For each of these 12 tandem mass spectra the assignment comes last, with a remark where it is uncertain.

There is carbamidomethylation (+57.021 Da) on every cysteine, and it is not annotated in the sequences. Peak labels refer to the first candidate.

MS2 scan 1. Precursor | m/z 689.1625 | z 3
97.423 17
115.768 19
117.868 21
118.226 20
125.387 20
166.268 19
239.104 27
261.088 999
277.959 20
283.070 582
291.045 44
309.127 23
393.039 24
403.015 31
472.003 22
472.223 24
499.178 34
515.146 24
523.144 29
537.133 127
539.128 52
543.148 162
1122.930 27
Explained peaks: none made
Proposed peptide: unidentified

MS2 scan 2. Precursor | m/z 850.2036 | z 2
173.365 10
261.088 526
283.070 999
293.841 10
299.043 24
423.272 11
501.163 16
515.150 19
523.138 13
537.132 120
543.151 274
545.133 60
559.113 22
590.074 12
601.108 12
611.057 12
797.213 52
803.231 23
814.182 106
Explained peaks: none made
Proposed peptide: not identified

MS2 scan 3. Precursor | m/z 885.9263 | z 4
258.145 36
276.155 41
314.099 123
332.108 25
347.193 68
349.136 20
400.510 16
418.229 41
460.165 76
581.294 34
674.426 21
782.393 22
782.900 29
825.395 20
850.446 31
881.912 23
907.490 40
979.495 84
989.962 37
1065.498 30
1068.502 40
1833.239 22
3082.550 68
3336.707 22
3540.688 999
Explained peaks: none made
Proposed peptide: none found

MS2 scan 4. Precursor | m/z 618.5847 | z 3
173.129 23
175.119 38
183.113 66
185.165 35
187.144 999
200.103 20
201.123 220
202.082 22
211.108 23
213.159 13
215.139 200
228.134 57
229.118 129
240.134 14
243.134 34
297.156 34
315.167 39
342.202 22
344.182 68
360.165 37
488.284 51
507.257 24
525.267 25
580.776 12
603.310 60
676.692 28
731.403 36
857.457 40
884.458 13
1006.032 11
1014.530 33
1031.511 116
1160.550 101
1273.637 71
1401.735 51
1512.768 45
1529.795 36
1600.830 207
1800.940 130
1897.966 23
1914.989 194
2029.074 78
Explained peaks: none made
Proposed peptide: unidentified

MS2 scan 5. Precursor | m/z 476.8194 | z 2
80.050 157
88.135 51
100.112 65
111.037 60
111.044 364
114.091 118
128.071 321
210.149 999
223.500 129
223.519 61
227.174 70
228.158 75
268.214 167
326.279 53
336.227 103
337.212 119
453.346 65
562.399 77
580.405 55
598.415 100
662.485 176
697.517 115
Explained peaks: none made
Proposed peptide: unknown

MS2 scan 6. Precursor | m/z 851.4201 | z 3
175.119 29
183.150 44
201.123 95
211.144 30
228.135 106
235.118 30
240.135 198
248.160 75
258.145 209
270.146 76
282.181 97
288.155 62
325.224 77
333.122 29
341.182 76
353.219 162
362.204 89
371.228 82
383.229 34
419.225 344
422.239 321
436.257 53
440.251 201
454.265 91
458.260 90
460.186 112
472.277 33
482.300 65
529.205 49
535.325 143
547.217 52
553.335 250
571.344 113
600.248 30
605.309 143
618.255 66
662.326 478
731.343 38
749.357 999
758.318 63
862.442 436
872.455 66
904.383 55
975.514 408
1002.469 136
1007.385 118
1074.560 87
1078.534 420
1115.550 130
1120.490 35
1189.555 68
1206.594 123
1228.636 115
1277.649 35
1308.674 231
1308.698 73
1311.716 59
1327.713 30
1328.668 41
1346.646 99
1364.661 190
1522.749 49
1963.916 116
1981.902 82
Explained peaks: none made
Proposed peptide: unassigned

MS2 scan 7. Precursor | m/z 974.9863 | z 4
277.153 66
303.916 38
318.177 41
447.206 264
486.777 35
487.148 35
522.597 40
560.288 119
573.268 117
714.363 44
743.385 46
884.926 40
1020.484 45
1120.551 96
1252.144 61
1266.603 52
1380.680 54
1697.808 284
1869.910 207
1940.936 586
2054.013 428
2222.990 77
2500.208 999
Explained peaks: 318.177: y3+ +GNK, 1697.808: y14+, 884.926: y15++ +A, 1869.910: y16+ +T, 1940.936: y17+ +A, 2054.013: y18+ +I, 1120.551: y19++ +W, 2500.208: y21+ +PY, 277.153: b2+ +IY, 1266.603: b13-H2O+, 560.288: LPYW internal
Proposed peptide: IYGGTTTPASAYTLPYWIATAPDGRIWFNQHEGNK, probability 90%

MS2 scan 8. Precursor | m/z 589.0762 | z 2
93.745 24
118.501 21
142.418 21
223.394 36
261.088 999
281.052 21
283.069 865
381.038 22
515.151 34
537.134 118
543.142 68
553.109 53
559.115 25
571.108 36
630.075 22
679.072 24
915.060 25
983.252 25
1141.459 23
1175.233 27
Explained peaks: none made
Proposed peptide: unknown

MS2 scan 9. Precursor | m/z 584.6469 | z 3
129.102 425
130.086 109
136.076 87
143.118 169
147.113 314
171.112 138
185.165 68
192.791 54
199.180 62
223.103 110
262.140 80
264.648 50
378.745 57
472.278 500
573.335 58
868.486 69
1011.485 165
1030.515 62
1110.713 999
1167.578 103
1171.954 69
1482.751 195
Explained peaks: 147.113: y1+ +K, 262.140: y2+ +D, 472.278: y4+ +PL, 1482.751: y14+, 171.112: b2+ +IG, 129.102: y1-H2O+, 130.086: y1-NH3+, 143.118: a2+
Proposed peptide: IGVGIGRPESQADPLDK, probability 90%

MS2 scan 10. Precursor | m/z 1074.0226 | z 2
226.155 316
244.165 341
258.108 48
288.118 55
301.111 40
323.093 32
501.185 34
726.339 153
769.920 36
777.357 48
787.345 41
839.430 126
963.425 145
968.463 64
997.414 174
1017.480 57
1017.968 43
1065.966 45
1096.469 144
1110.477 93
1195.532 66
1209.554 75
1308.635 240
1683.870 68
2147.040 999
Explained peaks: none made
Proposed peptide: no confident match

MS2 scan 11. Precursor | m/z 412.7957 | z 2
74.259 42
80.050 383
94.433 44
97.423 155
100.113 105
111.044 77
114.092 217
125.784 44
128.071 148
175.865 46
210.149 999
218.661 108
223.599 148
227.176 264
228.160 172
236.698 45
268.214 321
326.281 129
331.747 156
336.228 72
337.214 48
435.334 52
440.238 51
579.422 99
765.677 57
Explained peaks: none made
Proposed peptide: unknown

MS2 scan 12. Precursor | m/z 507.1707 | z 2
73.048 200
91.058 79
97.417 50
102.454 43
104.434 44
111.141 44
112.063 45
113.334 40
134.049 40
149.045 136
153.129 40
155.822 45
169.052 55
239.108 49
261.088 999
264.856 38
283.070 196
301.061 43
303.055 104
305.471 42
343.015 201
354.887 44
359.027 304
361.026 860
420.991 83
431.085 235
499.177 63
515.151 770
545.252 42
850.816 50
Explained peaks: none made
Proposed peptide: unidentified

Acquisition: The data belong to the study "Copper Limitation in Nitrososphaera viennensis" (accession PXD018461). Organism: Nitrososphaera viennensis EN76. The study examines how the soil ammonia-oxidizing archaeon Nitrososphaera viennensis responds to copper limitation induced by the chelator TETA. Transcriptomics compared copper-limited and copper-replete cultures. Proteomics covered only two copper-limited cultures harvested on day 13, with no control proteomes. The digesting enzyme was trypsin. Spectrometer: Q Exactive Plus. Note that fragments of known charge are reported as if singly charged.